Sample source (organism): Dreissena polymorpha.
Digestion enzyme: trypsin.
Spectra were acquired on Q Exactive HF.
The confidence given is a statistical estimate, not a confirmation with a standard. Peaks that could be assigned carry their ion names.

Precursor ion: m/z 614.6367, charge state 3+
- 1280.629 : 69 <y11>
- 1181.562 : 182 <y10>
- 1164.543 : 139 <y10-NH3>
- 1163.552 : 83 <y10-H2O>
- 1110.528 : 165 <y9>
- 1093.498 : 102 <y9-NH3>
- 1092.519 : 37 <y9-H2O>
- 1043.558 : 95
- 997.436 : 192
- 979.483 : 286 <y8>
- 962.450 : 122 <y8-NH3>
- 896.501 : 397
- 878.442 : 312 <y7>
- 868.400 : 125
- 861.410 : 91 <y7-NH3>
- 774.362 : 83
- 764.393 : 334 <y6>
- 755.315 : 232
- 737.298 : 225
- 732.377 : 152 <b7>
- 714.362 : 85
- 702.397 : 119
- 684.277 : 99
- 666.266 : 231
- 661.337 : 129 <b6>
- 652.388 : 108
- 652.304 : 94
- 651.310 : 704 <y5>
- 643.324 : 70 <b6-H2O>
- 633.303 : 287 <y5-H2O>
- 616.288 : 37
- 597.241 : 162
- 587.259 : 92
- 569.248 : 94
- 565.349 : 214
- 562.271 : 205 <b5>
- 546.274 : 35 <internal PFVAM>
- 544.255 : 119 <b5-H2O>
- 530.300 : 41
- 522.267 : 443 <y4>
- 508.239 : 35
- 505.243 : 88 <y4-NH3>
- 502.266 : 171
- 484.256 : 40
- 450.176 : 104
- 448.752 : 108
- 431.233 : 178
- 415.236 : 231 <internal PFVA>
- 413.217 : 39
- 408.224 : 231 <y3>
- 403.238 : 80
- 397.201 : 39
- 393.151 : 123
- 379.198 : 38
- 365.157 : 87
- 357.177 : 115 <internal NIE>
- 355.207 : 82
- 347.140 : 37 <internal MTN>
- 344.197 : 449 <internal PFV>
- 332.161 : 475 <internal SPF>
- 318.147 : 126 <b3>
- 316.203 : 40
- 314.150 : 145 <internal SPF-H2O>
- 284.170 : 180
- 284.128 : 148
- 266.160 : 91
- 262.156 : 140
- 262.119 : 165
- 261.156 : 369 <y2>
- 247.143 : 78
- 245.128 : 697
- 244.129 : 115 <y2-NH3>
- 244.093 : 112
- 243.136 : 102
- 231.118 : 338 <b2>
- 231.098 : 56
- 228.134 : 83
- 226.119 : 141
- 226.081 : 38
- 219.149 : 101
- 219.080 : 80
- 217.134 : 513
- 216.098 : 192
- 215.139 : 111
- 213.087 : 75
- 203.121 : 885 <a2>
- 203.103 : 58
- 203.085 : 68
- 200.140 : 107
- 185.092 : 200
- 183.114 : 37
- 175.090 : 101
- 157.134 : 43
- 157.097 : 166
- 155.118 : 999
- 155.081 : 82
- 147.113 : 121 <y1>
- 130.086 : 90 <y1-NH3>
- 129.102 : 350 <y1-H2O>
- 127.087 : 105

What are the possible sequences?
  VMSPFVAMTNIENFNK (confidence 0.99)